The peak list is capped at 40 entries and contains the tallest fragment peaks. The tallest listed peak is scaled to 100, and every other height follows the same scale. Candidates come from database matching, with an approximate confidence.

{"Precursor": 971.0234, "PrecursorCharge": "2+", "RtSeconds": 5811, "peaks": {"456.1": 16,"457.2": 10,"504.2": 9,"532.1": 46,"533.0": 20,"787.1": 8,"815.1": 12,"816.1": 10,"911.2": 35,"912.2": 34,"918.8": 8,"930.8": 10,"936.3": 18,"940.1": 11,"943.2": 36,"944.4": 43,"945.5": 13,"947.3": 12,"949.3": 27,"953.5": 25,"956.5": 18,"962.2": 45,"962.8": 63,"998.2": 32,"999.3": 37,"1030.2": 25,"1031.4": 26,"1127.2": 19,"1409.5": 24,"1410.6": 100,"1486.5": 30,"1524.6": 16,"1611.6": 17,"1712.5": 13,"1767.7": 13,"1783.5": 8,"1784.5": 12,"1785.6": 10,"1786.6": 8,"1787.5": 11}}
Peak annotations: y9 911.2 | y10 +S 998.2 | y13 +PWQ 1409.5 | b3 +(+229.16)-TSN 532.1 | b5 +PW 815.1 | b6 +Q 943.2 | b7 +S 1030.2 | b8 +P 1127.2 | a3 504.2 | a5 787.1 | y4 or y9^2 456.1 | p-H2O^2 962.2 | p-NH3^2 962.8 | b3 isotope 533.0
Sequence: (+229.16)-TSNPWQSPSGTLPALR
Confidence in the match: 90%
Could also be: none in contention
Molecular formula: C83[13C]4H138N23[15N]O26
Precursor mass error: +0.2 ppm
Matched intensity: 42%
Bonds covered: 5 of 15
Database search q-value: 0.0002
Source protein: Metaxin-1 (Mtx1, P47802)
Taxon: Mus musculus
Observed mass: 1940.032 Da

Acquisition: organism=Mus musculus. Protein cleavage by trypsin. Fragmentation by CID. Fragment m/z values are accurate only to about 0.5.